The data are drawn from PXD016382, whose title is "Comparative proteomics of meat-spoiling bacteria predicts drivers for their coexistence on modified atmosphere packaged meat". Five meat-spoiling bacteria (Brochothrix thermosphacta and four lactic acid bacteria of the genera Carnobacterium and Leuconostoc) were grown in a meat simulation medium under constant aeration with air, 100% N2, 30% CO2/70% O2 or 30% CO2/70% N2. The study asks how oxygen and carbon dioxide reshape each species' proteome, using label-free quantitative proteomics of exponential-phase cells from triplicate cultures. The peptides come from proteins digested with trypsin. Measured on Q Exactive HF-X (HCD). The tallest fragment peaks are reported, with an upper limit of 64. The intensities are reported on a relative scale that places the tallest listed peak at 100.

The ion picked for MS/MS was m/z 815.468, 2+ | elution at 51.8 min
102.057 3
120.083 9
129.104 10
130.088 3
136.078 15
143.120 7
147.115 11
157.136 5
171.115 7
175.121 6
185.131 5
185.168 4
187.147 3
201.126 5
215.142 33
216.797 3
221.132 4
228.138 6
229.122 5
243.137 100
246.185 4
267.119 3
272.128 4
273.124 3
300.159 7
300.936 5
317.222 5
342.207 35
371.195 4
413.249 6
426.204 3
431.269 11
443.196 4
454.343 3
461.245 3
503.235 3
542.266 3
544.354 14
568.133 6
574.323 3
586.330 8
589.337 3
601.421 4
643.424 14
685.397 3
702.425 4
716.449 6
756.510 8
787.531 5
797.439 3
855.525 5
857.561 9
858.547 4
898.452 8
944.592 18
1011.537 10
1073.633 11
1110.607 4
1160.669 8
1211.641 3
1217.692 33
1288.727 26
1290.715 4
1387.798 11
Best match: IEVAGSESTIVLNAVK - 99%
PTMs: none | Chemical formula: C71H124N18O25 | Intensity explained: 70% | Observed mass: 1628.921 Da | Order not shown by the fragments: I1-E2
Peaks accounted for: 102.057 [immonium E], 129.104 [y1-H2O], 130.088 [y1-NH3], 143.120 [int VA-CO], 147.115 [y1], 171.115 [int VA], 201.126 [int EV-CO], 215.142 [a2], 228.138 [int LN], 229.122 [int EV], 243.137 [b2], 246.185 [y2], 300.159 [int EVA], 317.222 [y3], 342.207 [b3], 413.249 [b4], 431.269 [y4], 544.354 [y5], 643.424 [y6], 685.397 [y14-H2O²⁺], 756.510 [y7], 857.561 [y8], 944.592 [y9], 1073.633 [y10], 1160.669 [y11], 1217.692 [y12], 1288.727 [y13], 1387.798 [y14]